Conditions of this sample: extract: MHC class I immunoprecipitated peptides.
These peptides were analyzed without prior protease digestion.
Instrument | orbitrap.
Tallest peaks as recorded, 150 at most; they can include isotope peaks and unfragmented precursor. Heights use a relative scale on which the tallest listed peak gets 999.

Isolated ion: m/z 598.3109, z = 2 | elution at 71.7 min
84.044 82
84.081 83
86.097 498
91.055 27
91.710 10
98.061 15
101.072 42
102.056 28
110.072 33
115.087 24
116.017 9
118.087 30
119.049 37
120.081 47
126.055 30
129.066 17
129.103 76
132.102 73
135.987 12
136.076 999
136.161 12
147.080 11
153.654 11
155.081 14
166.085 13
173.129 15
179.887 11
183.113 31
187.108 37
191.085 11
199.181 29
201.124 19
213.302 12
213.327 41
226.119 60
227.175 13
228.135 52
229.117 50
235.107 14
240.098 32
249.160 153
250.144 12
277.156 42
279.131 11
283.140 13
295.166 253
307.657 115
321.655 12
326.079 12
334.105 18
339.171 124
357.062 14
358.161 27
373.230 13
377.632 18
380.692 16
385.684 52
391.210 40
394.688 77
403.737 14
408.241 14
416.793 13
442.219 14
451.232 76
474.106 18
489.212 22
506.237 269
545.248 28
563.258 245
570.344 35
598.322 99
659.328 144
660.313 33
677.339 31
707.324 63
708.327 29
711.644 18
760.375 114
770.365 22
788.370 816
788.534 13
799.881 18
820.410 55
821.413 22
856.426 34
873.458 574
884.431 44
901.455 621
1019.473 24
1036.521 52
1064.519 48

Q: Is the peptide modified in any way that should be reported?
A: No modifications to list.

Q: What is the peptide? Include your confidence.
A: RYADGPQLYI, 99%

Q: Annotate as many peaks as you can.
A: 136.076: Y immonium | 788.370: b7 | 901.455: b8 | 873.458: a8 | 86.097: L/I immonium | 506.237: b4 | 295.166: y2 | 563.258: b5 | 760.375: a7 | 84.044: Q-17 immonium | 394.688: b7^2+ | 451.232: b8^2+ | 132.102: y1 | 226.119: PQ internal | 1036.521: a9 | 385.684: b7-18^2+ | 1064.519: b9 | 884.431: b8-17 | 101.072: Q immonium | 277.156: y2-18 | 391.210: b3 | 660.313: b6 | 545.248: b5-18 | 770.365: b7-18 | 489.212: b4-17 | 155.081: GP internal | 235.107: YA internal | 283.140: GPQ internal | 321.655: b6-18^2+

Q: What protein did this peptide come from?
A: Engulfment and cell motility protein 2 (ELMO2, Q96JJ3), residues 52 to 61.